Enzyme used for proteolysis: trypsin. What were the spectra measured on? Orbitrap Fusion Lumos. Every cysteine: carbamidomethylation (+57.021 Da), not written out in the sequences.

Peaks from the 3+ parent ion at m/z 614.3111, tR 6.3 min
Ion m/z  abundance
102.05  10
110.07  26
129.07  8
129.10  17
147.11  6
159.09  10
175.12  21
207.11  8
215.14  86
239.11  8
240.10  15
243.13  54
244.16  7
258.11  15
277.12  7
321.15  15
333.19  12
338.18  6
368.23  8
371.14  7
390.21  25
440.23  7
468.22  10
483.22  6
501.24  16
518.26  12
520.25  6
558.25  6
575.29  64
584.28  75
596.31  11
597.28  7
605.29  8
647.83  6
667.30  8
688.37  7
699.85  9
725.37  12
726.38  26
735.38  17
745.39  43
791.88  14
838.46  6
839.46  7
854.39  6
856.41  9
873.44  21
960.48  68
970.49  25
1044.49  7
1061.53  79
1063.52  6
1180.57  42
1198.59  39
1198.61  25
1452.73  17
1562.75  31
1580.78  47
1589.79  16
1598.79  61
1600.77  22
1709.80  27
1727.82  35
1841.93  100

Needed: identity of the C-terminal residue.
The residue is arginine (R).

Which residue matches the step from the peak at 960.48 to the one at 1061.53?
The difference is 101.05, which corresponds to threonine (T), residue mass 101.05.

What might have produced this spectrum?
LEEASLHTSQGLGQGGTR
Confidence: 99%

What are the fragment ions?
imm. E (102.05), imm. H (110.07), y1 (175.12), a2 (215.14), internal HT (239.11), b2 (243.13), y3 (333.19), y4 (390.21), y5-NH3 (501.24), y5 (518.26), y6-NH3 (558.25), y6 (575.29), y13-NH3++ (647.83), y7 (688.37), y14++ (699.85), y15++ (735.38), y8 (745.39), y9-NH3 (856.41), y9 (873.44), y10 (960.48), y11-NH3 (1044.49), y11 (1061.53), y12-H2O (1180.57), y12 (1198.59), y15-NH3 (1452.73), y16-H2O (1580.78), y16 (1598.79), y17-H2O (1709.80), y17 (1727.82)